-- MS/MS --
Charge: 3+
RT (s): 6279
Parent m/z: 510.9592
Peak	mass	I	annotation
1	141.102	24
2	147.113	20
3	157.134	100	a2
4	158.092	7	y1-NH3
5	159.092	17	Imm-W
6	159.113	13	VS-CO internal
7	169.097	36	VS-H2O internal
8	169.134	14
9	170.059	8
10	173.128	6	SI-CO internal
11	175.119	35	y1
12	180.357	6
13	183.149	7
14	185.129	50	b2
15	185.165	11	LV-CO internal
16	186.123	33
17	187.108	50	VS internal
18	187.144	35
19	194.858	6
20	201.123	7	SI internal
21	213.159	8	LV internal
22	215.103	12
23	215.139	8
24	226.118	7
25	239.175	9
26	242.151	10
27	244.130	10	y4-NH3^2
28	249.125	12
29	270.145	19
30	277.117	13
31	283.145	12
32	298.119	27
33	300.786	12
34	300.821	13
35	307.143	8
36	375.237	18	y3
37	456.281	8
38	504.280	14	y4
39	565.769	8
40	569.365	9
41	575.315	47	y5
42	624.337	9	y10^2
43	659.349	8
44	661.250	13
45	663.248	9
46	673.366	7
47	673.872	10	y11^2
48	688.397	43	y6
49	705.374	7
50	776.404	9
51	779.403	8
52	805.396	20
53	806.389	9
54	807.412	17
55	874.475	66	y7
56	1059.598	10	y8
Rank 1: ALVSTK(cam)WLAESIR [fairly high, 90%]
Source protein: Thiosulfate sulfurtransferase (Tst, P24329) | Location: 9-21 | Measured neutral mass: 1529.856 Da | Residues the ladder does not order: A1-L2, S4-T5, S11-I12

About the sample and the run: The sample was obtained from Rattus norvegicus. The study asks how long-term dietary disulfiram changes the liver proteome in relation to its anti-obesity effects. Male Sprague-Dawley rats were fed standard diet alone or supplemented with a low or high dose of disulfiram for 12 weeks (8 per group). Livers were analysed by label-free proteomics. Sample details: strain: Sprague-Dawley; material: liver; treatment: none (standard diet alone); dose: 0 mg/kg body weight; medium: standard diet; time: 12 weeks. The peptides result from digestion with trypsin. These are HCD spectra acquired on Q Exactive.